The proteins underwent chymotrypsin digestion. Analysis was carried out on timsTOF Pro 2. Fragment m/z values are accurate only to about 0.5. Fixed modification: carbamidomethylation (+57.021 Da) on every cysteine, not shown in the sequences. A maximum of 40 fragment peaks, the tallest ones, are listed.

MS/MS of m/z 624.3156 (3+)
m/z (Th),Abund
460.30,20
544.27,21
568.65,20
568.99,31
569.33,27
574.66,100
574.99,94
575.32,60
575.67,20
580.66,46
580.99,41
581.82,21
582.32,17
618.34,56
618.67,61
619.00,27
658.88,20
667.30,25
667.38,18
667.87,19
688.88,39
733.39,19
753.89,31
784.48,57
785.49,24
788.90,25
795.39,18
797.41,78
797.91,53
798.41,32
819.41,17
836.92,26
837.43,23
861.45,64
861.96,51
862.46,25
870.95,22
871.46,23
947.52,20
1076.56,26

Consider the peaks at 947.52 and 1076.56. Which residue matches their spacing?
The step is 129.04; glutamate (E) has residue mass 129.04 and matches it.

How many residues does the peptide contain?
15 amino acid residues.

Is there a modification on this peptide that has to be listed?
No, nothing to report.

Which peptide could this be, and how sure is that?
SKARIVEYEKEMEKM - almost certain, 99%

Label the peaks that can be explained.
y8(2+) at 544.27, b14(3+) at 574.66, precursor-H2O(3+) at 618.67, y5 at 667.30, b7 at 784.48, b7 iso1 at 785.49, y6 at 795.39, b13(2+) at 797.41, b14(2+) at 861.45, b8 at 947.52, b9 at 1076.56

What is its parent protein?
ATP synthase peripheral stalk subunit d, mitochondrial (ATP5PD, O75947), residues 108 to 122.

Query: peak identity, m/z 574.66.
m/z 574.66 is assigned as b14(3+), that is, the first 14 residues (SKARIVEYEKEMEK), charge 3+.

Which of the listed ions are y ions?
y5, y6 and y8.